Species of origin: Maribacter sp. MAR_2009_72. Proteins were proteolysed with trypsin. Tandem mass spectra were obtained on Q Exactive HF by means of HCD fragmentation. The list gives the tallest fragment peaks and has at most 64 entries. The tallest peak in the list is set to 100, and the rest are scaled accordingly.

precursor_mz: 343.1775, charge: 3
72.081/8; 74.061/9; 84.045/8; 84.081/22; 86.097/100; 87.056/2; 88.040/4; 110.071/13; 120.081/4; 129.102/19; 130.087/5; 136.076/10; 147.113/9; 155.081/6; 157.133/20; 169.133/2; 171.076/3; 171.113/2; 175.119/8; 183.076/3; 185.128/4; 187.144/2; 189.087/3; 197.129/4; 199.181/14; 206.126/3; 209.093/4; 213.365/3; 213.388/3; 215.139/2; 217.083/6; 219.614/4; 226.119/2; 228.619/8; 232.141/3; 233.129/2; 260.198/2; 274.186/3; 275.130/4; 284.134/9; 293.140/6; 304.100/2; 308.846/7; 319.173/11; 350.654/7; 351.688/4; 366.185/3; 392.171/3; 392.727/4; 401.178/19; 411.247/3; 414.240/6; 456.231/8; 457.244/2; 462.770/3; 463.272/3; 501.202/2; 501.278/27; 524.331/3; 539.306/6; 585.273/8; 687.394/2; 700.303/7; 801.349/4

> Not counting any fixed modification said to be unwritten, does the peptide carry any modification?
Negative.

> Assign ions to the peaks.
  74.06 T immonium
  84.05 E-H2O immonium
  86.10 L/I immonium
  88.04 D immonium
  110.07 H immonium
  175.12 y1
  187.14 int(IT-CO)
  189.09 int(TD-CO)
  197.13 int(IT-H2O)
  199.18 a2
  215.14 int(IT)
  217.08 int(TD)
  219.61 y4-H2O++
  228.62 y4++
  232.14 y2
  284.13 y5-H2O++
  293.14 y5++
  319.17 y3
  350.65 y6++
  392.17 y7-H2O++
  401.18 y7++
  456.23 y4
  585.27 y5
  700.30 y6
  801.35 y7

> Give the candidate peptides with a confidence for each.
IITDEHSGR
Assignment confidence: very high
Runners-up: none in contention

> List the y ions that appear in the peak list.
y1, y2, y3, y4, y5, y6 and y7.

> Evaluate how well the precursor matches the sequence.
The calculated value is m/z 343.1771, and the resulting error is +1.2 ppm.